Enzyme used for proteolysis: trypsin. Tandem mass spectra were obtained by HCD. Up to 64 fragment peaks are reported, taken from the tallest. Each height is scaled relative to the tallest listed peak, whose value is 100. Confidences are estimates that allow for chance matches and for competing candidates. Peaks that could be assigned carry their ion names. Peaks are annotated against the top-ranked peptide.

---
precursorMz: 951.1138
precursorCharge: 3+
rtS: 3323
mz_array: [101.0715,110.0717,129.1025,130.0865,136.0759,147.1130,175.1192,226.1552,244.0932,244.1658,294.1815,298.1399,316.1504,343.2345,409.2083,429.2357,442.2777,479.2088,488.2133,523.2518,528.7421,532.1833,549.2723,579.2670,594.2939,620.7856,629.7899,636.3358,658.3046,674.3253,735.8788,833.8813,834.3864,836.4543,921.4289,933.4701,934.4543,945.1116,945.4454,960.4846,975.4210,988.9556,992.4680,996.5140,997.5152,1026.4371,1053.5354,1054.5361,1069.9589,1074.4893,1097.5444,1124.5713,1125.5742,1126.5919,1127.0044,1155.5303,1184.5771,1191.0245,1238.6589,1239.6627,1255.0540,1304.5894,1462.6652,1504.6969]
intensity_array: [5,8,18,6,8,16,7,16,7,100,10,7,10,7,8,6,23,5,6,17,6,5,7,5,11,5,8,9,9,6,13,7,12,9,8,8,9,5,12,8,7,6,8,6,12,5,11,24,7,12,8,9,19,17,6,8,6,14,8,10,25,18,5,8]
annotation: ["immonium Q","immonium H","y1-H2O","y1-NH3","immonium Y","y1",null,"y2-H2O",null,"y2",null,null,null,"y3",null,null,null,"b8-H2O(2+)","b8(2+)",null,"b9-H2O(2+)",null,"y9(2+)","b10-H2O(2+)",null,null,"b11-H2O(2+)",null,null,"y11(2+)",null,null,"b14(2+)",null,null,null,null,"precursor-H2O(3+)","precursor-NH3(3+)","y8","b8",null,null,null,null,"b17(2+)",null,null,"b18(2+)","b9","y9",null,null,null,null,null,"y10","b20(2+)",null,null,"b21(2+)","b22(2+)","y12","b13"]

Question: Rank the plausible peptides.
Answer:
1. C[+57.0215]LRGEEETVTTLDYSHC[+57.0215]SLEQVPK | 0.99

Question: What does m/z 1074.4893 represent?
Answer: That peak, m/z 1074.4893, is b9: the first 9 residues (CLRGEEETV), charge 1+.

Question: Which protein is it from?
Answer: Erbin (ERBIN, Q96RT1), residues 16 to 39.

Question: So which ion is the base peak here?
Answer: The peak at m/z 244.1658 is the ion y2, which here means the last 2 residues (PK), charge 1+.